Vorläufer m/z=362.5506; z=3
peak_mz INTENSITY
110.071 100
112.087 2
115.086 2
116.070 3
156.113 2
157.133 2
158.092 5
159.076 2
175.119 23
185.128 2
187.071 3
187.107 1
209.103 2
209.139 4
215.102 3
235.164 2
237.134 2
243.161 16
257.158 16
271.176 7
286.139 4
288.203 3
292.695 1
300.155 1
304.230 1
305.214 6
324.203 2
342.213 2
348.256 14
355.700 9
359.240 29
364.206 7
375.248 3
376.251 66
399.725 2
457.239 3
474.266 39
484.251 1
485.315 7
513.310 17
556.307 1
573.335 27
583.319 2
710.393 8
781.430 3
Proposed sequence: [TMTpro]-AHVDALR
Probability: 0.99
PTMs: a TMTpro tag on the N-terminus | Molecular formula: C41[13C]7H81N13[15N]2O13 | Calculated mass: 1084.6314 Da | Share of listed intensity explained: 91% | Bond coverage: 6 of 6 | Protein match: Apolipoprotein A-I (APOA1, P02647) | Protein positions: 178-184 | Organism: Homo sapiens
Peak labels:
110.07: imm. H
112.09: imm. R-NH3
157.13: internal-AL-CO
158.09: y1-NH3
159.08: internal-DA-CO
175.12: y1
185.13: internal-AL
187.07: internal-DA
187.11: internal-VD-CO
209.14: internal-HV-CO
215.10: internal-VD
237.13: internal-HV
257.16: b2²⁺
271.18: y2-NH3
286.14: internal-VDA
288.20: y2
300.16: internal-DAL
305.21: intact tag
342.21: y3-NH3
348.26: a1
355.70: y6²⁺
359.24: y3
364.21: b4²⁺
376.25: b1
399.73: b5²⁺
457.24: y4-NH3
474.27: y4
485.32: a2
513.31: b2
556.31: y5-NH3
573.34: y5
710.39: y6

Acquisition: The sample under study is from Homo sapiens. The proteins had been digested by trypsin. Tandem mass spectra were obtained on Orbitrap Exploris 480 by means of HCD fragmentation.